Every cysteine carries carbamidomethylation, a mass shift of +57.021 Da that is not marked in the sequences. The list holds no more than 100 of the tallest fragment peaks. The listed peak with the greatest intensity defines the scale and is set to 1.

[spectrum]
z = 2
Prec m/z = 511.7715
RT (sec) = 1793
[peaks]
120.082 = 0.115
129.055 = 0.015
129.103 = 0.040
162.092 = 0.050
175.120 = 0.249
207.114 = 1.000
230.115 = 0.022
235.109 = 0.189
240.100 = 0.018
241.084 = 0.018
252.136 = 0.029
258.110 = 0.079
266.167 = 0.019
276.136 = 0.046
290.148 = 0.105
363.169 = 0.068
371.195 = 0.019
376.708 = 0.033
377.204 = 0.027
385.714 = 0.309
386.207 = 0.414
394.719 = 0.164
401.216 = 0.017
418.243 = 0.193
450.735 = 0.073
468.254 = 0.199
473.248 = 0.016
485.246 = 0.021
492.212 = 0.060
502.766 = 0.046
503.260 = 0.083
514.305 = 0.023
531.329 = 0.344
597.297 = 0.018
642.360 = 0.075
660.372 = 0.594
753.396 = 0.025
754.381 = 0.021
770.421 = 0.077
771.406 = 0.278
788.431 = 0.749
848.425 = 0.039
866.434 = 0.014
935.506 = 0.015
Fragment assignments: a2 (207.11) | y6 (788.43) | y5 (660.37) | y6-NH3(2+) (386.21) | y4 (531.33) | y6-H2O(2+) (385.71) | y6-NH3 (771.41) | y1 (175.12) | y7(2+) (468.25) | y3 (418.24) | b2 (235.11) | y6(2+) (394.72) | immonium F (120.08) | y2 (290.15) | prec-NH3(2+) (503.26) | internal-QE (258.11) | y6-H2O (770.42) | y5-H2O (642.36) | b3 (363.17) | b4 (492.21) | prec-H2O(2+) (502.77) | internal-FQ (276.14) | b7 (848.43) | y4-NH3 (514.31) | internal-QE-CO (230.12) | internal-QEL (371.20) | y4(2+) (266.17) | internal-QE-H2O (240.10) | y3-NH3 (401.22) | y7 (935.51)
Possible identities:
  SFQELKDR (firm)
Precursor error: +9.0 ppm
Explained intensity: 93%
Taxon: Homo sapiens
Observed mass: 1021.528 Da
Stretches of unproven order: none

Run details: The sample under study is from Homo sapiens. The digest was prepared with trypsin. Peptides were fragmented with HCD.